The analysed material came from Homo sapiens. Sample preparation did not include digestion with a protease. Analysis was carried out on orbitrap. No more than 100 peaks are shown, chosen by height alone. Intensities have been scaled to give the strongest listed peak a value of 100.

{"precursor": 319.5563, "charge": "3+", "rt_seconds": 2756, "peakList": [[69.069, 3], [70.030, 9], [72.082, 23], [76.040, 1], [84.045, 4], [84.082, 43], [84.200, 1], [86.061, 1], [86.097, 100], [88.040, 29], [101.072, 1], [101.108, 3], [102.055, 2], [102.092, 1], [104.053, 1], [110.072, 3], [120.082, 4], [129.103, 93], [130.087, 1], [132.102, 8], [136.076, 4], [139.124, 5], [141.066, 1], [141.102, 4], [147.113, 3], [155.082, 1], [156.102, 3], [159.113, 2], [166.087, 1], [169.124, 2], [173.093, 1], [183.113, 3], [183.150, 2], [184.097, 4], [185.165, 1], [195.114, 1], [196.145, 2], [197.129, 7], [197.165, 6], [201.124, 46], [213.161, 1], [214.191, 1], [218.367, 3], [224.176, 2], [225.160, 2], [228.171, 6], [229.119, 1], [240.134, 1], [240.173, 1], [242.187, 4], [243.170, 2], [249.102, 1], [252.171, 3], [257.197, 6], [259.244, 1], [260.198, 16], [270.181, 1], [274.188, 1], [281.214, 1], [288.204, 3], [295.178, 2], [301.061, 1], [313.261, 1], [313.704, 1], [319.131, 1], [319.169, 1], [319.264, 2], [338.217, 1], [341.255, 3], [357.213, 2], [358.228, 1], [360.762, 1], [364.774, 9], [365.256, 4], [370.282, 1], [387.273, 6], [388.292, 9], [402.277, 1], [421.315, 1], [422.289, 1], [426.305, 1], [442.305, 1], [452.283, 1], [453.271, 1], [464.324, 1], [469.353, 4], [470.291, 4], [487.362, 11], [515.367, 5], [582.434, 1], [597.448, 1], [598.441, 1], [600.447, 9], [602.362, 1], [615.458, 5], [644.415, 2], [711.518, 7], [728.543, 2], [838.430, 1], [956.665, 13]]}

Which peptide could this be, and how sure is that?
DIKIVKKL
Confidence in the match: firm

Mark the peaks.
86.097 [immonium L/I], 201.124 [a2], 84.082 [immonium K-NH3], 88.040 [a1], 72.082 [immonium V], 260.198 [y2], 487.362 [y4], 388.292 [y3], 600.447 [y5], 364.774 [y6++], 132.102 [y1], 711.518 [y6-NH3], 257.197 [int. KK], 228.171 [int. VK], 469.353 [y4-H2O], 242.187 [y2-H2O], 101.108 [immonium K], 341.255 [int. KIV], 357.213 [b3], 728.543 [y6], 243.170 [y2-NH3], 453.271 [b4-NH3], 229.119 [b2], 281.214 [y7+++], 421.315 [y7++], 452.283 [b4-H2O], 185.165 [int. IV-CO], 370.282 [y3-H2O], 213.161 [int. IV]